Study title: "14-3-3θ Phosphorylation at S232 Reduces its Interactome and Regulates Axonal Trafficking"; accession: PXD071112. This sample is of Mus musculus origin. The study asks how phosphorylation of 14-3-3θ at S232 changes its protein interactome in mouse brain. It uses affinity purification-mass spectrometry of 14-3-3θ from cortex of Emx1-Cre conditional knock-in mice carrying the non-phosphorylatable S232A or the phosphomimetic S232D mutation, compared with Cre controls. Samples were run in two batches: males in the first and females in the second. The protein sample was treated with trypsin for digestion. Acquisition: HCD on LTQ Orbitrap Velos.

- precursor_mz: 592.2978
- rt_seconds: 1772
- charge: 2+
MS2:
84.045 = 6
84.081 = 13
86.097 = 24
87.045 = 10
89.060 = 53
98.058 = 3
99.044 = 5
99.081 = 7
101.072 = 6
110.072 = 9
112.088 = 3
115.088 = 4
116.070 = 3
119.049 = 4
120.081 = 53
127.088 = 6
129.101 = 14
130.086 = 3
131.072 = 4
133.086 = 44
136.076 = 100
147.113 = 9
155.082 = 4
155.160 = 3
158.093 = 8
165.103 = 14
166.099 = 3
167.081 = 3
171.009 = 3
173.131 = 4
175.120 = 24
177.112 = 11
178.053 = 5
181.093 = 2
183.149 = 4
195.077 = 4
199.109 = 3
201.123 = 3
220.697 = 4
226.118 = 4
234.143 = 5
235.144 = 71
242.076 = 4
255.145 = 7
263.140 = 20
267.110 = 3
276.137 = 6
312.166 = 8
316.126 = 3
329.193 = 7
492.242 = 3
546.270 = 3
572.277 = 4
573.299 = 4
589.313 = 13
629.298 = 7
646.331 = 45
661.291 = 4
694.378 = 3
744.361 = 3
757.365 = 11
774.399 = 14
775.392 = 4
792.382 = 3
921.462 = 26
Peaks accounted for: 175.12 is y1; 329.19 is y3; 589.31 is y5; 646.33 is y6; 774.40 is y7; 921.46 is y8; 263.14 is b2; 158.09 is y1-NH3; 255.15 is y2-NH3; 312.17 is y3-NH3; 757.37 is y7-NH3; 235.14 is a2; 127.09 is int GP-CO; 155.08 is int GP; 276.14 is int FQ; 84.05 is Imm-Q-NH3; 101.07 is Imm-Q; 112.09 is Imm-R-NH3; 120.08 is Imm-F; 136.08 is Imm-Y
Proposed peptide: YVFQGPYGPR, 0.99
Mods: none
Elemental formula: C57H78N14O14
Precursor error: -1.0 ppm
Share of listed intensity explained: 57%
Bond coverage: 6 of 9
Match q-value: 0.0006
Protein match: Huntingtin-associated protein 1 (Hap1, O35668)
Species: Mus musculus
Observed mass: 1182.581 Da
Residues the ladder does not order: Y1-V2, P6-Y7, G8-P9